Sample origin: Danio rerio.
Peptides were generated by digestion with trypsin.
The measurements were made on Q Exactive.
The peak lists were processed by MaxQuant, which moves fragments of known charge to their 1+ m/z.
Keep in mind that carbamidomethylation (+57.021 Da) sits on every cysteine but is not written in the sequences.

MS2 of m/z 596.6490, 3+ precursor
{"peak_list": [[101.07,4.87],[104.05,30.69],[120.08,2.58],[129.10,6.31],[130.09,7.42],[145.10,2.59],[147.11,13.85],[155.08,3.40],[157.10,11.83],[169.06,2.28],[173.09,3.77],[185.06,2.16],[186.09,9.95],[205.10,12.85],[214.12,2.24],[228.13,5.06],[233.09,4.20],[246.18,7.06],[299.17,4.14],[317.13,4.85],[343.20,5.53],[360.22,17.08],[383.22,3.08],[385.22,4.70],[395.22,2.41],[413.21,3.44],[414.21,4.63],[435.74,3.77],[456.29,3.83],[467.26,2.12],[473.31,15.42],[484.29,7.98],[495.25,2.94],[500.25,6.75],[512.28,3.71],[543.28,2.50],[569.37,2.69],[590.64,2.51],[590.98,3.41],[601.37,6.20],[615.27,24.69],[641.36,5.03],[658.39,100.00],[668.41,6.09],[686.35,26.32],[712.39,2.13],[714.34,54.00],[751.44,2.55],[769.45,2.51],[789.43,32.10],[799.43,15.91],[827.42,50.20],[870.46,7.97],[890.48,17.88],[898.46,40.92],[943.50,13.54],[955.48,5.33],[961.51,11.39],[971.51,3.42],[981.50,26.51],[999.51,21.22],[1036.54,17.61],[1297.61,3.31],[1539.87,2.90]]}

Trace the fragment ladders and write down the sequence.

A precursor at m/z 596.6490 with charge 3+ means a neutral mass of 1786.925 Da.

In the y series, reading runs from the C-terminus and begins at water plus a proton (19.018):
y1 147.11: +128.09 = K
y2 246.18: +99.07 = V
y3 360.22: +114.04 = N
y4 473.31: +113.09 = L/I
y5 601.37: +128.06 = Q
y6 658.39: +57.02 = G
y7 789.43: +131.04 = M
y8 890.48: +101.05 = T
y9 961.51: +71.03 = A
The gap from the last y ion to the whole peptide (MH+) is 826.42, which corresponds to a gap that this step does not resolve

Stepping through the b ions from the N-terminus, beginning from a proton (1.007):
b(n) 615.27: +614.26 = a gap that this step does not resolve
b(n) 714.34: +99.07 = V
b(n) 827.42: +113.08 = L/I
b(n) 898.46: +71.04 = A
b(n) 999.51: +101.05 = T

Combined: [614.26 Da]VLATMGQLNVK. These steps give only the mass of each gap. Any L could be I.

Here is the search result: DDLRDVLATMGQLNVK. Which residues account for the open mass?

DDLRD weighs 614.266, for the gap of 614.26.
Whole peptide: calculated 1786.925 Da, measured 1786.925.

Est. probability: 99%
Marked peaks: 147.11 [y1] | 246.18 [y2] | 360.22 [y3] | 473.31 [y4] | 601.37 [y5] | 658.39 [y6] | 789.43 [y7] | 395.22 [y7^2] | 890.48 [y8] | 961.51 [y9] | 615.27 [b5] | 714.34 [b6] | 827.42 [b7] | 414.21 [b7^2] | 898.46 [b8] | 999.51 [b9] | 129.10 [y1-18] | 130.09 [y1-17] | 343.20 [y3-17] | 641.36 [y6-17] | 943.50 [y9-18] | 1539.87 [y14-18] | 981.50 [b9-18] | 1297.61 [b12-18] | 686.35 [a6] | 799.43 [a7] | 870.46 [a8] | 971.51 [a9] | 590.64 [precursor-18^3] | 145.10 [internal AT-28] | 155.08 [internal AT-18] | 173.09 [internal AT] | 186.09 [internal GQ] | 205.10 [internal TM-28] | 214.12 [internal NV] | 228.13 [internal LN] | 233.09 [internal TM] | 299.17 [internal GQL] | 317.13 [internal MGQ] | 385.22 [internal DLR] | 413.21 [internal GQLN] | 484.29 [internal LRDV] | 101.07 [imm(Q)] | 104.05 [imm(M)]